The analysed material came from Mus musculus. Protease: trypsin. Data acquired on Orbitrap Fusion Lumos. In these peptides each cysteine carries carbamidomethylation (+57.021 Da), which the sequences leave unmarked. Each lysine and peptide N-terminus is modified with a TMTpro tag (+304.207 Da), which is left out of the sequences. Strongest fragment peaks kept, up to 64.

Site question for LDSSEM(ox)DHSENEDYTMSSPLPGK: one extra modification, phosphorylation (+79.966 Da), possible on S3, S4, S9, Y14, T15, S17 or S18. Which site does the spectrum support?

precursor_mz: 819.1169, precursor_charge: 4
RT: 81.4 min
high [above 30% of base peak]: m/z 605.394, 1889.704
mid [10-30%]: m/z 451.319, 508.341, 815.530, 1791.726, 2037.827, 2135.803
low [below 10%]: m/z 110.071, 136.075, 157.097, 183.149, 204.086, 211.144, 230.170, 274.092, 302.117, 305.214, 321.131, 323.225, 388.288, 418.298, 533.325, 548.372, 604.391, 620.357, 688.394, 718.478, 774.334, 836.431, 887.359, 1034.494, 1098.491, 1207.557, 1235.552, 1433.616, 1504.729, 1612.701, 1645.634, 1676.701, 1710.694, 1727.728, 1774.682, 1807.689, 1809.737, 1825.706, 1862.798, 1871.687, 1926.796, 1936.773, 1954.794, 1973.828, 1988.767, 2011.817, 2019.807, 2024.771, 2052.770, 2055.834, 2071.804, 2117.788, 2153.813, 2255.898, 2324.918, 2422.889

When tested against b5 at 836.431 and b7 at 1098.491, the placement at S9 holds and the placement at S4 does not. Localization to S9 is in line with b11 at 1645.634, b12 at 1774.682 and b13 at 1889.704; localization to Y14 is not. Evidence: b3 at 620.357, b5 at 836.431 and b7 at 1098.491. Fits S9. Does not fit S3. Localized to S9: LDSSEM(ox)DHS(ph)ENEDYTMSSPLPGK.

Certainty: 0.99
Ions assigned: 110.07: imm H, 136.08: imm Y, 183.15: int. PL-CO, 211.14: int. PL, 305.21: cleaved tag, 418.30: b1, 451.32: y1, 508.34: y2, 533.33: b2, 605.39: y3, 620.36: b3, 718.48: y4, 774.33: b11-H3PO4++, 815.53: y5, 836.43: b5, 1034.49: b7-CH4SO, 1098.49: b7, 1207.56: a8, 1235.55: b8, 1433.62: b10-H3PO4, 1645.63: b11, 1676.70: b12-H3PO4, 1774.68: b12, 1791.73: b13-H3PO4, 1825.71: b13-CH4SO, 1871.69: b13-H2O, 1889.70: b13, 1954.79: b14-H3PO4, 1988.77: b14-CH4SO, 2024.77: a14, 2052.77: b14, 2055.83: b15-H3PO4, 2135.80: b15-H2O, 2153.81: b15